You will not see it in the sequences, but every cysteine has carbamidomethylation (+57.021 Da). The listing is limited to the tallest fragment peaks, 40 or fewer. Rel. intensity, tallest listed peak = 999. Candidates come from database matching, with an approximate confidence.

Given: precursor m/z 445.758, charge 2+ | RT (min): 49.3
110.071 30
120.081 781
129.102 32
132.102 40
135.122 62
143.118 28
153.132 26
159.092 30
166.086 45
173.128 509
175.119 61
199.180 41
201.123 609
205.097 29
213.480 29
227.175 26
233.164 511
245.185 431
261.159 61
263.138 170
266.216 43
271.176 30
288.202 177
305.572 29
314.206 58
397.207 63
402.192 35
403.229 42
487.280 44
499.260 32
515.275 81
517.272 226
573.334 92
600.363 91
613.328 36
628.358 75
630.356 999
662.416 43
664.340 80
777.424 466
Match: IFGGLDRL
Assignment confidence: very high
Alternatives: none found
Modifications: none
Calculated monoisotopic mass: 889.5022 Da
Matched intensity: 52%
Bonds covered: 6 of 7
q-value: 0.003
Source protein: Acidic leucine-rich nuclear phosphoprotein 32 family member B (Anp32b, Q9EST5)
Termini: one end was not made by the enzyme
What each peak is:
630.356  y6
120.081  imm F
233.164  a2
777.424  y7
288.202  y2
573.334  y5
261.159  b2
403.229  y3
132.102  y1
613.328  y6-NH3
271.176  y2-NH3
205.097  internal FG

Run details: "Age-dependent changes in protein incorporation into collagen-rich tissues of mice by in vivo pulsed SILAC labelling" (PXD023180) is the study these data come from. Species sampled: Mus musculus. Peptides were generated by digestion with trypsin. Acquired with HCD fragmentation.